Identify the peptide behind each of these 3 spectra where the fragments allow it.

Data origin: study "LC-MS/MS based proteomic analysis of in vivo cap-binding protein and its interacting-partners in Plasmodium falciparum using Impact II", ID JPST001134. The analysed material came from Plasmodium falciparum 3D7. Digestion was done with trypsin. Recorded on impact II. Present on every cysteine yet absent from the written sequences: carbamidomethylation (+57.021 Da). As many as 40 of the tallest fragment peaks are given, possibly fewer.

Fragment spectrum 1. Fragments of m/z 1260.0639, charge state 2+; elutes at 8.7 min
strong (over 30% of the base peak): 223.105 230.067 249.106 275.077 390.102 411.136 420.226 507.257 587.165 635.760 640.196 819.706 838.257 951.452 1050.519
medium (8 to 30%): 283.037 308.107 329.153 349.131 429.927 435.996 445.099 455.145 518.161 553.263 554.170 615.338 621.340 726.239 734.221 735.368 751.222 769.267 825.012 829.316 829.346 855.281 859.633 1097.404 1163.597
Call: SYCNDQSTGTLEIVSEDLSCLK (0.90)
Molecular formula: C103H167N27O42S2 | Bond coverage: 9 of 21 | Residues the ladder does not order: S1-C3, N4-D5, Q6-S7, T8-E12, S15-E16, D17-L18, C20-K22
Fragment assignments: 420.226 is y3 | 507.257 is y4 | 735.368 is y6 | 951.452 is y8 | 1050.519 is y9 | 1163.597 is y10 | 411.136 is b3 | 640.196 is b5 | 855.281 is b7 | 751.222 is b6-17 | 838.257 is b7-17 | 1097.404 is b10-17 | 223.105 is a2 | 518.161 is int. CNDQ

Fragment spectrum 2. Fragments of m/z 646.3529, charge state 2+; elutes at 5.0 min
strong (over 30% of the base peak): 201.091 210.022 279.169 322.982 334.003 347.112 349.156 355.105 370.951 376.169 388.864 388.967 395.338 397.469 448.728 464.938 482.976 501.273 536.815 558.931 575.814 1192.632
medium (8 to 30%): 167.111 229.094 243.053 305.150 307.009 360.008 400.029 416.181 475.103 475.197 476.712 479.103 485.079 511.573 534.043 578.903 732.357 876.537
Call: VSDNLIFNNKK (0.60)
Fragment assignments: 876.537 is y7 | 1192.632 is y10 | 416.181 is b4

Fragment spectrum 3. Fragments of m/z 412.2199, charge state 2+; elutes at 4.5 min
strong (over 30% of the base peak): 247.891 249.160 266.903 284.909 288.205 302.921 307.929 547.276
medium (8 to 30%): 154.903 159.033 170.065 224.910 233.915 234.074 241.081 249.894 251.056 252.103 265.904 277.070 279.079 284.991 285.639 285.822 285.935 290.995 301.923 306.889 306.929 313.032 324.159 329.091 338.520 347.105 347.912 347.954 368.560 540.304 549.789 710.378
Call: LYSGDIR (0.85)
Molecular formula: C36H58N10O12 | Bond coverage: 2 of 6 | Residues the ladder does not order: L1-Y2, S3-D5, I6-R7
Fragment assignments: 288.205 is y2 | 547.276 is y5 | 249.160 is a2